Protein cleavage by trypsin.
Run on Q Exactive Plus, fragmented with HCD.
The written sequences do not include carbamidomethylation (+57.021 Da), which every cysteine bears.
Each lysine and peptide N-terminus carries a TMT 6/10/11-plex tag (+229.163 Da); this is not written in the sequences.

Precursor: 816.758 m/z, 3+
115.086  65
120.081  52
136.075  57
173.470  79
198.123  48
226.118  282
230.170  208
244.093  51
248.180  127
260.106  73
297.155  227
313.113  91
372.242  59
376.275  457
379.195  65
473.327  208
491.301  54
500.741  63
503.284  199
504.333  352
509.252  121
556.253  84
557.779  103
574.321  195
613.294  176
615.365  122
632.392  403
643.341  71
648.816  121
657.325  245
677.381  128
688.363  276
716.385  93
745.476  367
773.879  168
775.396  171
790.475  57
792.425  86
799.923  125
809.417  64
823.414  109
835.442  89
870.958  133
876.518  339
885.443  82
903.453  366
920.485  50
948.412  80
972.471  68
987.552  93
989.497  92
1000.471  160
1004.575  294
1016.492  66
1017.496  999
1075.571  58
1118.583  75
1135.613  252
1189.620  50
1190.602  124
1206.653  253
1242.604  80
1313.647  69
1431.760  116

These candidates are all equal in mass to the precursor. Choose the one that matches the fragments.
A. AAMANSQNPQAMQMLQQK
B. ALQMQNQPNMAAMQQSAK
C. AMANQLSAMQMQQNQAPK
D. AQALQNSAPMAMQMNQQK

Candidate A. b and y ions with a match: 19 for A, 2 for B, 3 for C and 3 for D.

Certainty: near certain
Annotated peaks: 1017.496 -> b8 | 376.275 -> y1 | 632.392 -> y3 | 745.476 -> y4 | 903.453 -> b7 | 504.333 -> y2 | 876.518 -> y5 | 1004.575 -> y6 | 226.118 -> int PQ | 688.363 -> b5 | 1206.653 -> y8 | 1135.613 -> y7 | 297.155 -> int PQA | 230.170 -> cleaved tag | 503.284 -> b3 | 574.321 -> b4 | 775.396 -> b6 | 1000.471 -> b8-NH3 | 615.365 -> y3-NH3 | 1431.760 -> y10 | 987.552 -> y6-NH3 | 716.385 -> y10++ | 989.497 -> a8 | 556.253 -> int PQAMQ | 885.443 -> b7-H2O | 1242.604 -> b10 | 1118.583 -> y7-NH3 | 260.106 -> int MQ | 1313.647 -> b11 | 372.242 -> b2 | 1189.620 -> y8-NH3 | 198.123 -> int PQ-CO